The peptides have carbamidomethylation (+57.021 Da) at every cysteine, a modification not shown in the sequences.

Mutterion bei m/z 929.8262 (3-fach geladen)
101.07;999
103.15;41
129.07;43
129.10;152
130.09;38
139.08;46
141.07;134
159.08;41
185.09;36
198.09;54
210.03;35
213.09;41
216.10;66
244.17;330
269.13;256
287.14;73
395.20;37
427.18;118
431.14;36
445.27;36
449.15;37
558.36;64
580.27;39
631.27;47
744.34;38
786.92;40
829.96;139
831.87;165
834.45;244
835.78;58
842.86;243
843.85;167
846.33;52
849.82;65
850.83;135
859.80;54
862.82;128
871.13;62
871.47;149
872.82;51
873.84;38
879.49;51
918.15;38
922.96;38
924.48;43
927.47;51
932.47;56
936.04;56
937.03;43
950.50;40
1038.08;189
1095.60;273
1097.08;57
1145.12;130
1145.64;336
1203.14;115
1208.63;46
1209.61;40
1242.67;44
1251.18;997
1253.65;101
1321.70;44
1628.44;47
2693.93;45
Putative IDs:
#1 ASQPDVDGFLVGGASLKPEFVDIINAK, probability 90%
Formula: C126H199N31O40; Monoisotopic mass: 2786.4491 Da; Precursor mass error: +2.8 ppm; Backbone bonds with an ion: 11 of 26; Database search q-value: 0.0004; Protein match: Triosephosphate isomerase (TPI1, P60174); Location: 222-248; Precursor neutral mass: 2786.457 Da
Assignments: 101.07 immonium Q; 129.10 y1-H2O; 130.09 y1-NH3; 141.07 b2-H2O; 159.08 b2; 198.09 internal-GAS-H2O; 216.10 internal-GAS; 269.13 b3-H2O; 287.14 b3; 427.18 internal-PDVD; 445.27 y4; 558.36 y5; 580.27 b6-H2O; 631.27 internal-PDVDGF; 829.96 y16^2; 834.45 y24^3; 879.49 y17^2; 936.04 y18^2; 1038.08 y20^2; 1095.60 y21^2; 1145.12 y22^2; 1145.64 y10; 1242.67 y24-NH3^2; 1251.18 y24^2

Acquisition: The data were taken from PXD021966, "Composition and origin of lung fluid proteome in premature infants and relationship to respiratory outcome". The sample originates from Homo sapiens. The sample: material: tracheal aspirate; clinical group: intubated premature infant with lung injury. The proteins underwent trypsin digestion. The instrument in this experiment was Q Exactive; ions were fragmented by HCD.